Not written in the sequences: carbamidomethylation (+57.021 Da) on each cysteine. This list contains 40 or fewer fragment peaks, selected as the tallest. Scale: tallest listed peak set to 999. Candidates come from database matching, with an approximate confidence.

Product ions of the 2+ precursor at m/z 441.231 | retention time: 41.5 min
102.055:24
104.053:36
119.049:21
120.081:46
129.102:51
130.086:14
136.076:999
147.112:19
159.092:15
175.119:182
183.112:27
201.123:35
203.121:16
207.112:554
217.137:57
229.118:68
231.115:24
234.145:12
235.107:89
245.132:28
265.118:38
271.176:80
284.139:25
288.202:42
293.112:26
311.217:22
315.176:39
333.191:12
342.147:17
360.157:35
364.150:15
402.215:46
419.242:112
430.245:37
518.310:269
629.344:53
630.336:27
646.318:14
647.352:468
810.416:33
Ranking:
  AYEVMIR	very high, 99%
Chemical formula: C39H64N10O11S
Theoretical neutral mass: 880.4477 Da
Share of listed intensity explained: 91%
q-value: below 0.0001
Residues the ladder does not order: none
Peak labels:
mz,ion
102.055,imm E
104.053,imm M
136.076,imm Y
175.119,y1+
201.123,internal EV-CO
203.121,internal VM-CO
207.112,a2+
217.137,internal MI-CO
229.118,internal EV
231.115,internal VM
235.107,b2+
245.132,internal MI
265.118,internal YE-CO
271.176,y2-NH3+
288.202,y2+
293.112,internal YE
315.176,y5-H2O++
342.147,internal EVM-H2O
360.157,internal EVM
364.150,b3+
402.215,y3-NH3+
419.242,y3+
518.310,y4+
629.344,y5-H2O+
647.352,y5+
810.416,y6+

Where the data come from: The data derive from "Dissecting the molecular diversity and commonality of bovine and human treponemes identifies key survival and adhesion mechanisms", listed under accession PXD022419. Sample details: material: cell pellet. The sample was digested using trypsin. Measured on Q Exactive.